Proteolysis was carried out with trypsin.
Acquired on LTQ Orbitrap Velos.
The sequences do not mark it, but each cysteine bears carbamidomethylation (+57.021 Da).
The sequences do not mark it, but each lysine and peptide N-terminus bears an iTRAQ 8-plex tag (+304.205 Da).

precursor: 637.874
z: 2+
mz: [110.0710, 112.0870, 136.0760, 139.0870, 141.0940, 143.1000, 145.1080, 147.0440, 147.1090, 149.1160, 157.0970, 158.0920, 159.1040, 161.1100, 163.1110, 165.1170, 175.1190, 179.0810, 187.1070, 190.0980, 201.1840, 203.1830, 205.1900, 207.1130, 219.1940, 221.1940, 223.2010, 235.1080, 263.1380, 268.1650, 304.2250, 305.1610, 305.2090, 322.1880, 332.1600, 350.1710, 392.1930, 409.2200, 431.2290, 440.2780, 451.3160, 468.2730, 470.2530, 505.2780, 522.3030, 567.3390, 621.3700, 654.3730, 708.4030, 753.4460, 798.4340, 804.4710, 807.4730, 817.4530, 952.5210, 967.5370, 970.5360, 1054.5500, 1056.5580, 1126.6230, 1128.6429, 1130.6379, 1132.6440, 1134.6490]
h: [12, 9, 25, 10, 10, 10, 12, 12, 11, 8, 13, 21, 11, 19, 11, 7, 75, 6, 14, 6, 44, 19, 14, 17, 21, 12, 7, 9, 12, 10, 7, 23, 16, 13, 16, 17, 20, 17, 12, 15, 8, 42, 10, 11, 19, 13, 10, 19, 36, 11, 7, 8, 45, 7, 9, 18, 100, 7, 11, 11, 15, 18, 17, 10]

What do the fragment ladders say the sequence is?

For precursor m/z 637.874 and charge 2+: neutral mass 1273.733 Da.

y series, read from the C-terminus, starting from water plus a proton (19.018):
y1 175.1190: +156.1012 = R
y2 322.1880: +147.0690 = F
y3 409.2200: +87.0320 = S
y4 522.3030: +113.0830 = L/I
y5 621.3700: +99.0670 = V
y6 708.4030: +87.0330 = S
y7 807.4730: +99.0700 = V
Gap between the last y ion and the whole peptide (MH+): 467.27 = Y with the terminal +304.21

From a start of one proton (1.007), the b ions read from the N-terminal end:
b1 468.2730: +467.2657 = Y with the terminal +304.21
b2 567.3390: +99.0660 = V
b3 654.3730: +87.0340 = S
b4 753.4460: +99.0730 = V

The match is YVSVLSFR (calculated mass 1273.734 Da). The mass differences alone cannot distinguish L from I.

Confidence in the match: high, 99%
What each peak is: 175.1190 is y1, 322.1880 is y2, 409.2200 is y3, 522.3030 is y4, 621.3700 is y5, 708.4030 is y6, 807.4730 is y7, 468.2730 is b1, 567.3390 is b2, 654.3730 is b3, 753.4460 is b4, 158.0920 is y1-NH3, 305.1610 is y2-NH3, 392.1930 is y3-NH3, 505.2780 is y4-NH3, 440.2780 is a1, 112.0870 is imm(R-NH3), 136.0760 is imm(Y)